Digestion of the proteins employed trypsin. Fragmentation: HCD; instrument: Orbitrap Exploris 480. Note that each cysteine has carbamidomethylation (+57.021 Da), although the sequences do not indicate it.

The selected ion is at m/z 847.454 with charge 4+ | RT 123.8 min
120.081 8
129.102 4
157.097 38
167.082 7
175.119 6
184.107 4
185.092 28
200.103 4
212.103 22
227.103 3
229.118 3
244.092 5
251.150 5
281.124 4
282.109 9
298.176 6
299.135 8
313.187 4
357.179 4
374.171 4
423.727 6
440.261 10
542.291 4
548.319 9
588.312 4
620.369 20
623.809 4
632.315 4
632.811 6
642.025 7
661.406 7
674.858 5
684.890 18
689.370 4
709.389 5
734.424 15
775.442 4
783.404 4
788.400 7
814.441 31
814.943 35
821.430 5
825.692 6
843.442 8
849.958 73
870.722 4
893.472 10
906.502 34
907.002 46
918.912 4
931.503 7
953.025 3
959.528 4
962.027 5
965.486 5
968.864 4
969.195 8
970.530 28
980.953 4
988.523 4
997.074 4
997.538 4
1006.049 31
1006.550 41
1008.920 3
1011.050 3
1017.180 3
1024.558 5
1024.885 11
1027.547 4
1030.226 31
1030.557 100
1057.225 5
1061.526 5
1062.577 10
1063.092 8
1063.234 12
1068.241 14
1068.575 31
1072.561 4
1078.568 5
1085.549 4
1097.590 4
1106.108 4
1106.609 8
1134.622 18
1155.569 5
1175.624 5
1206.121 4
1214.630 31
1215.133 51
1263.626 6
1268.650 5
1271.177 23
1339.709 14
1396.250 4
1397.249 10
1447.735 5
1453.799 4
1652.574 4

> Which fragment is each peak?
{"175.119": "y(1)", "620.369": "y(10)++", "684.890": "y(11)++", "734.424": "y(12)++", "814.441": "y(13)++", "849.958": "y(14)++", "906.502": "y(15)++", "970.530": "y(16)++", "1006.049": "y(17)++", "1106.108": "y(19)++", "1134.622": "y(20)++", "1214.630": "y(21)++", "1271.177": "y(22)++", "1339.709": "y(23)++", "893.472": "y(23)+++", "1396.250": "y(24)++", "968.864": "y(25)+++", "1030.226": "y(27)+++", "1068.241": "y(28)+++", "825.692": "y(29)++++", "185.092": "b(2)", "299.135": "b(3)", "709.389": "b(7)", "423.727": "b(8)++", "959.528": "b(9)", "1263.626": "b(12)", "632.315": "b(12)++", "1447.735": "b(14)", "788.400": "b(15)++", "962.027": "y(16)-NH3++", "997.538": "y(17)-NH3++", "1097.590": "y(19)-NH3++", "1206.121": "y(21)-NH3++", "167.082": "b(2)-H2O", "281.124": "b(3)-H2O", "282.109": "b(3)-NH3", "157.097": "a(2)", "184.107": "internal-PN-CO", "200.103": "internal-AQ", "212.103": "internal-PN", "227.103": "internal-EP", "229.118": "internal-VE", "251.150": "internal-LH", "298.176": "internal-PSL", "313.187": "internal-LAQ", "548.319": "internal-PSLLH", "661.406": "internal-PSLLHL", "632.811": "b(12)++ iso1", "814.943": "y(13)++ iso1", "907.002": "y(15)++ iso1", "969.195": "y(25)+++ iso1", "1006.550": "y(17)++ iso1", "1030.557": "y(27)+++ iso1", "1068.575": "y(28)+++ iso1", "1106.609": "y(19)++ iso1", "1215.133": "y(21)++ iso1"}

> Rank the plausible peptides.
SPNPSLLHLCGSLAQLACVEPVRLQAWLTR
Confidence: confident